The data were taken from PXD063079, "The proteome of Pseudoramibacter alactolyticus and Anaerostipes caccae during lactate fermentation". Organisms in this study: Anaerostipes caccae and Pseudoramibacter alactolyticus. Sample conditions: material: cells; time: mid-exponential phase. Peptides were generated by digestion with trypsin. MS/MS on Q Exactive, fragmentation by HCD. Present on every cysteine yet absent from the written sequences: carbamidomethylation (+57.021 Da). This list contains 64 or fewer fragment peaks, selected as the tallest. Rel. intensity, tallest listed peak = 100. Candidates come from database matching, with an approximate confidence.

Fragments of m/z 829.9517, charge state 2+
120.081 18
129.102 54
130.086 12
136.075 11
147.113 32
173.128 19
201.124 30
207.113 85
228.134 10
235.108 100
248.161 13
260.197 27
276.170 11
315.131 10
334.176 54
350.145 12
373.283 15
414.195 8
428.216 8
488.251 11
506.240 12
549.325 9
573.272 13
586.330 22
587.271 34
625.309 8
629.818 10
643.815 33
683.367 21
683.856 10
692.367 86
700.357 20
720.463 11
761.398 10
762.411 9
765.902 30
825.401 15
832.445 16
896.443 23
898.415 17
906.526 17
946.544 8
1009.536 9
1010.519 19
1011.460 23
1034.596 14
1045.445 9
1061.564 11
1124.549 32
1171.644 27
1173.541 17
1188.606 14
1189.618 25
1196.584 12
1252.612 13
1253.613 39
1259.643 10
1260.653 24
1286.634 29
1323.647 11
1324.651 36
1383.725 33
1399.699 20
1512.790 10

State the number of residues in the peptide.
Number of residues: 14.

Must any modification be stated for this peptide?
No, there is none to report.

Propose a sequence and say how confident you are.
KFPDHQADAYLLLK
Conf.: very strong, 99%

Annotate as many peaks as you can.
692.367	y12(2+)
129.102	y1-H2O
587.271	b10(2+)
643.815	b11(2+)
1383.725	y12
147.113	y1
765.902	y13(2+)
1286.634	b11
1171.644	y10
260.197	y2
586.330	y10(2+)
683.367	y12-H2O(2+)
1399.699	b12
700.357	b12(2+)
120.081	imm(F)
1173.541	b10
906.526	y8
373.283	y3
1034.596	y9
130.086	y1-NH3
350.145	int PDH
720.463	y6
488.251	b4
276.170	b2
136.075	imm(Y)
1512.790	b13
315.131	int QAD
683.856	y12-NH3(2+)
625.309	b5
Further peaks fit a co-eluting peptide: SFVAGADIAEM[Oxidation]STLTK [z=2] - b2 235.108, y2 248.161, b3 334.176, y5 549.325, y7 825.401, y8 896.443, y10 1124.549, y12 1252.612, y13 1323.647